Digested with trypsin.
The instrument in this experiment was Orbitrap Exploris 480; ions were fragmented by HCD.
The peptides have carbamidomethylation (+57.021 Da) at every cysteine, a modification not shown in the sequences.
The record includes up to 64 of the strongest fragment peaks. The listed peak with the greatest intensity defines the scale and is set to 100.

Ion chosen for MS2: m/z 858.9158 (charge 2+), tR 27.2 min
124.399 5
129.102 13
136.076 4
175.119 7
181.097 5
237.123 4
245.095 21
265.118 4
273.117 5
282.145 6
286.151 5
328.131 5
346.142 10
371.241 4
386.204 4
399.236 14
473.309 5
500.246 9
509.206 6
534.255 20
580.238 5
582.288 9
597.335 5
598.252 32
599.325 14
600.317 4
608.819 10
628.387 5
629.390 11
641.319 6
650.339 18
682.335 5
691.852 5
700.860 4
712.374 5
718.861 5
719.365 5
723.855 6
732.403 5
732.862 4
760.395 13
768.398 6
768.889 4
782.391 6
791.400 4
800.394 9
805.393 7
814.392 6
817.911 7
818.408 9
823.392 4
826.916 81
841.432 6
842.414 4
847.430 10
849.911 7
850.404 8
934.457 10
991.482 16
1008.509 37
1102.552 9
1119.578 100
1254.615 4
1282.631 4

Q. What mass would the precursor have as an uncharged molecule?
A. Taking the proton mass 1.00728 off the m/z and then multiplying by 2 gives 1715.817 Da.

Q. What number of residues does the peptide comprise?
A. Number of residues: 15.

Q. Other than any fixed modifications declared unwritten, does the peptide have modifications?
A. Yes, it is modified: oxidation on M12.

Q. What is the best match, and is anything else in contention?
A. RELPTYSSGKPM[Oxidation]TYA
Conf.: 0.99

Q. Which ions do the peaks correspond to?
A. 136.076 = Imm-Y; 237.123 = internal TY-CO; 245.095 = internal PM[Oxidation]; 265.118 = internal TY; 286.151 = b2; 328.131 = internal PM[Oxidation]T-H2O; 346.142 = internal PM[Oxidation]T; 371.241 = a3; 399.236 = b3; 509.206 = internal PM[Oxidation]TY; 534.255 = y5-CH4SO; 580.238 = y5-H2O; 597.335 = b5; 598.252 = y5; 608.819 = b11++; 682.335 = b12++; 723.855 = b13-H2O++; 732.403 = a6; 732.862 = b13++; 760.395 = b6; 805.393 = b14-H2O++; 814.392 = b14++; 826.916 = p-CH4SO++; 847.430 = b7; 849.911 = p-H2O++; 850.404 = p-NH3++; 934.457 = b8; 991.482 = b9; 1102.552 = b10-NH3; 1119.578 = b10

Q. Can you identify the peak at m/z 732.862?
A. m/z 732.862 is due to b13++, that is, the first 13 residues (RELPTYSSGKPMT), charge 2+.

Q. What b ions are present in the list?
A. b2, b3, b5, b6, b7, b8, b9, b10, b11, b12, b13 and b14.

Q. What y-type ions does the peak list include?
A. y5.

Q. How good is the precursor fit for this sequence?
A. theoretical_mz=858.9167; error=-1.1 ppm.